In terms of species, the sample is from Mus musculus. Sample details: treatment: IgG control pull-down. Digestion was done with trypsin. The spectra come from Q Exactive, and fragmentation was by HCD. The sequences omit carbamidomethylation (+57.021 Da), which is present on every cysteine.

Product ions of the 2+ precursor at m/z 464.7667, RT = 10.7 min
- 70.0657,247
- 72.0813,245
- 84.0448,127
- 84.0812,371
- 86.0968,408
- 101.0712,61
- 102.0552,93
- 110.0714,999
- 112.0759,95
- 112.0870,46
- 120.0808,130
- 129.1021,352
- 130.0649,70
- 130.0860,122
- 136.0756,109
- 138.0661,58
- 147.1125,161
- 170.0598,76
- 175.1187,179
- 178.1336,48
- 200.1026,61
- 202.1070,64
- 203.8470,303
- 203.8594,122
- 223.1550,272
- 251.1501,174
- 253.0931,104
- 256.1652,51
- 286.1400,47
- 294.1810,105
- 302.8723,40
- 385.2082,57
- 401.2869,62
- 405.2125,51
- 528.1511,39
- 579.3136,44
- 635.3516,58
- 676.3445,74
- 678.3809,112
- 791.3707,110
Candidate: HIVK[Formyl]EFK
Chance of being right: 90%
Formula: C44H69N11O11; Calculated monoisotopic mass: 927.5178 Da; Error: +1.1 ppm; Bond coverage: 4 of 6; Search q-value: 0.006; Organism: Mus musculus; Observed mass: 927.519 Da; Stretches of unproven order: H1-I2, K4-E5
Peak identities: 147.1125 y1; 294.1810 y2; 579.3136 y4; 678.3809 y5; 251.1501 b2; 635.3516 b5; 129.1021 y1-H2O; 130.0860 y1-NH3; 405.2125 y3-H2O; 223.1550 a2; 256.1652 VK[Formyl] internal; 286.1400 K[Formyl]E internal; 385.2082 VK[Formyl]E internal; 72.0813 immonium V; 84.0448 immonium E-H2O; 84.0812 immonium K-NH3; 86.0968 immonium L/I; 102.0552 immonium E; 110.0714 immonium H; 120.0808 immonium F